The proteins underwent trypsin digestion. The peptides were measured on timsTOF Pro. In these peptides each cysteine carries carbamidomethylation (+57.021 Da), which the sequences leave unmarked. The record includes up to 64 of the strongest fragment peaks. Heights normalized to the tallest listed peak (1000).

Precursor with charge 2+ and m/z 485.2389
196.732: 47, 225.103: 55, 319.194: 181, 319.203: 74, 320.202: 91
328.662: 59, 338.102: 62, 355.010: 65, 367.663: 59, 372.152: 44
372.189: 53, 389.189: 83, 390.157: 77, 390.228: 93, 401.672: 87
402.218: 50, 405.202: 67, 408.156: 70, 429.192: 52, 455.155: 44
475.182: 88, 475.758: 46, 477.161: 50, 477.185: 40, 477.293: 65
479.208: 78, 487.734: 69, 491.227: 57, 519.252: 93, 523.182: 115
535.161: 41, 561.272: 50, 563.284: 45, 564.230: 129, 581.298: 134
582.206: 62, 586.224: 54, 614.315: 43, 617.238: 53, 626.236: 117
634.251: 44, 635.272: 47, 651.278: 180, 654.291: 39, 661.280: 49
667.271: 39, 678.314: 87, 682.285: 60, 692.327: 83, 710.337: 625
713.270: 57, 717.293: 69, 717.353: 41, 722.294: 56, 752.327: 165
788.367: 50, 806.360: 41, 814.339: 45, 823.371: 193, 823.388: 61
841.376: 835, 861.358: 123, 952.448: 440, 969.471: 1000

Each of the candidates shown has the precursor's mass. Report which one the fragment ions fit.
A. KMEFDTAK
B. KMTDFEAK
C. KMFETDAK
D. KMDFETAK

Candidate A, KMEFDTAK. b and y ions matched: 8 for A, 4 for B, 4 for C and 6 for D.

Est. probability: 0.99
Matched peaks: 319.194 -> y3; 367.663 -> b6-H2O 2+; 372.152 -> b3-NH3; 389.189 -> b3; 408.156 -> internal MEF; 523.182 -> internal MEFD; 563.284 -> y5-H2O; 581.298 -> y5; 634.251 -> b5-NH3; 651.278 -> b5; 692.327 -> y6-H2O; 710.337 -> y6; 752.327 -> b6; 823.371 -> b7; 841.376 -> y7; 969.471 -> precursor